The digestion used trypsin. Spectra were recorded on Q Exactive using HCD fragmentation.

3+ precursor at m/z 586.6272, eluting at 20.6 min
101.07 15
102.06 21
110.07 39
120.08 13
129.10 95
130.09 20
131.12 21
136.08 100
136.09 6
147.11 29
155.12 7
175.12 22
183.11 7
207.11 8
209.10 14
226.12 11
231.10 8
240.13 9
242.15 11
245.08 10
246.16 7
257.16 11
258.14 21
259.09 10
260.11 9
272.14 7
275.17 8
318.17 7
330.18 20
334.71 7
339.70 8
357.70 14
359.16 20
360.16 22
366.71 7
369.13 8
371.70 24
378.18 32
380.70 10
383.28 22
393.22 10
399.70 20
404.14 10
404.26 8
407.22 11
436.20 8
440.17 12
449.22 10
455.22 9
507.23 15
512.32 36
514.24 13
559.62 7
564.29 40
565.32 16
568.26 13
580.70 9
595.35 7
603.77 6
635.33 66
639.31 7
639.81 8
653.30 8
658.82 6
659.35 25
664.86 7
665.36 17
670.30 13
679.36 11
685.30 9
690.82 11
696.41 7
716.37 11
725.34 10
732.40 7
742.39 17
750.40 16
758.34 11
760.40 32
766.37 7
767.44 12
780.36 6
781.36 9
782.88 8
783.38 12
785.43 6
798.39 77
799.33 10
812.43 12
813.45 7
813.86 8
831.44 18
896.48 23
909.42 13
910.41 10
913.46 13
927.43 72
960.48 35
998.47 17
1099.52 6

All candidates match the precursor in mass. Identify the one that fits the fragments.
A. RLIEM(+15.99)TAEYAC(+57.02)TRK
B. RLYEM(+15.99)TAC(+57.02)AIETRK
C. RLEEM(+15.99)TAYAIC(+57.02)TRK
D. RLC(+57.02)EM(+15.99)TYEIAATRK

Pick A, RLIEM(+15.99)TAEYAC(+57.02)TRK.

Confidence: 99%
Assigned peaks: imm. E (102.06), y1-H2O (129.10), y1-NH3 (130.09), imm. Y (136.08), y1 (147.11), y5^2+ (318.17), b5^2+ (330.18), b6-H2O^2+ (371.70), b6^2+ (380.70), b3 (383.28), y6^2+ (399.70), y3 (404.26), b7-H2O^2+ (407.22), y7-H2O^2+ (455.22), b4 (512.32), y4 (564.29), b5-CH4SO (595.35), y5 (635.33), b5 (659.35), b6-CH4SO (696.41), a6 (732.40), b6-H2O (742.39), b6 (760.40), b7-CH4SO (767.44), y6-NH3 (781.36), y6 (798.39), b7 (831.44), b8-CH4SO (896.48), y7-H2O (909.42), y7-NH3 (910.41), y7 (927.43), b8 (960.48), y8 (998.47), y9 (1099.52)